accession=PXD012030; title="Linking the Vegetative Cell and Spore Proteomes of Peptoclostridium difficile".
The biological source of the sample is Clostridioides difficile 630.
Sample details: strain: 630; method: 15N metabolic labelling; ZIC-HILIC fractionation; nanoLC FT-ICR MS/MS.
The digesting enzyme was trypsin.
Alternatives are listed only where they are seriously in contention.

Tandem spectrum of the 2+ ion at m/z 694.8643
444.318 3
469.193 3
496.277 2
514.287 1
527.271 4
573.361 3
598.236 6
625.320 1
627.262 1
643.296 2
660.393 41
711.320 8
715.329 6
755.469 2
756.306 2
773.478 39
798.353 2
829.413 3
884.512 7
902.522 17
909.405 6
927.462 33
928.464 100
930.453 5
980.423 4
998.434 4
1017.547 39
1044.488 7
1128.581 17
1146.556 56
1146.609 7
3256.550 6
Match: ELEDELSEAILK - 0.99
Molecular formula: C60H101N13O24
Explained intensity: 44%
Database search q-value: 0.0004
Source protein: Class III stress response-related ATPase, AAA+ superfamily (clpC, Q18CA9)
Location: 781-792
Measured neutral mass: 1387.714 Da
Residues whose order the peaks leave open: E1-E3, A9-K12
Peak labels:
m/z 444.318: y4+
m/z 469.193: b4-H2O+
m/z 573.361: y5+
m/z 598.236: b5-H2O+
m/z 660.393: y6+
m/z 711.320: b6-H2O+
m/z 755.469: y7-H2O+
m/z 773.478: y7+
m/z 798.353: b7-H2O+
m/z 884.512: y8-H2O+
m/z 902.522: y8+
m/z 998.434: b9-H2O+
m/z 1017.547: y9+
m/z 1128.581: y10-H2O+